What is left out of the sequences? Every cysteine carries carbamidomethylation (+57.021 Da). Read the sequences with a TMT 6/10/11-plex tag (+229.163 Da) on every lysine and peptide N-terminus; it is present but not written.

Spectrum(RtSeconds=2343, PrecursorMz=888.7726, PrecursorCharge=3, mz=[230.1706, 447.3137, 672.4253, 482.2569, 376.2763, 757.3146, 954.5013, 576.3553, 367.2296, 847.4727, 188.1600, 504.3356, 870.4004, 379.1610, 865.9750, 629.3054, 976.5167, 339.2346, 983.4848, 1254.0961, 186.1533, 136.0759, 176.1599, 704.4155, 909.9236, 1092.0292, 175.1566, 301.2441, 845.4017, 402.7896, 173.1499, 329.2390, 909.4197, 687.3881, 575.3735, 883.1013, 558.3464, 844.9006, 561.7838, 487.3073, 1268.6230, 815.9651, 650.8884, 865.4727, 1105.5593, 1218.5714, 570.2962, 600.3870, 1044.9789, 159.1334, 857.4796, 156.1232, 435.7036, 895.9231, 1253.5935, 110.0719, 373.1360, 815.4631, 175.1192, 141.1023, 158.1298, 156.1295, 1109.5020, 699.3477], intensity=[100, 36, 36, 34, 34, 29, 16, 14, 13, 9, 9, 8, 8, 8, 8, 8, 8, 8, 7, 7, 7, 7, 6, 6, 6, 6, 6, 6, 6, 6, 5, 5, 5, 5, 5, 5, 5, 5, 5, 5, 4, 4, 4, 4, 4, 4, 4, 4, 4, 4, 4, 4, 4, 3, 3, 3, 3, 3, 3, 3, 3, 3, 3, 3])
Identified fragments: y1+ (376.2763), y2+ (447.3137), y3+ (576.3553), y4+ (704.4155), y5+ (847.4727), y6+ (976.5167), y7+ (1105.5593), y13++ (954.5013), y15++ (1092.0292), b1+ (367.2296), b2+ (482.2569), b4+ (757.3146), b4++ (379.1610), b5+ (870.4004), b5++ (435.7036), b6+ (983.4848), b7++ (570.2962), b8+ (1268.6230), b11++ (844.9006), b12++ (909.4197), b14++ (1044.9789), b15++ (1109.5020), y3-H2O+ (558.3464), y4-NH3+ (687.3881), b7-NH3++ (561.7838), a1+ (339.2346), prec-NH3+++ (883.1013), immonium H (110.0719), immonium Y (136.0759), whole tag (230.1706), b11++ 13C (845.4017), b12++ 13C (909.9236)
Candidate: HDCDLLREQYEEE(+14.02)QEAK
Confidence: 0.90
Also possible: none
Modified residues: methylation on E13
Elemental formula: C107[13C]8H180N28[15N]2O40S
Calculated mass: 2663.2903 Da
Mass error: +2.1 ppm
Explained intensity: 69%

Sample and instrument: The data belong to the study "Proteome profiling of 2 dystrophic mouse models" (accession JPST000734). Sample species: Mus musculus. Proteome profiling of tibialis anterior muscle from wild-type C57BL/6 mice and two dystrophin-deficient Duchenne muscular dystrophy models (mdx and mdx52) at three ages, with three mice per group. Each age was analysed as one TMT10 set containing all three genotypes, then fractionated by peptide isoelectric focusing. Recorded for this sample: strain: C57BL/6 background; material: tibialis anterior muscle; health: mixed: healthy and Duchenne muscular dystrophy models; time: 16 weeks of age; multiplexed genotypes: wild type, mdx, mdx52 (3 mice each); fraction: IEF fraction 40. The peptides result from digestion with trypsin. The spectra come from Q Exactive, and fragmentation was by HCD.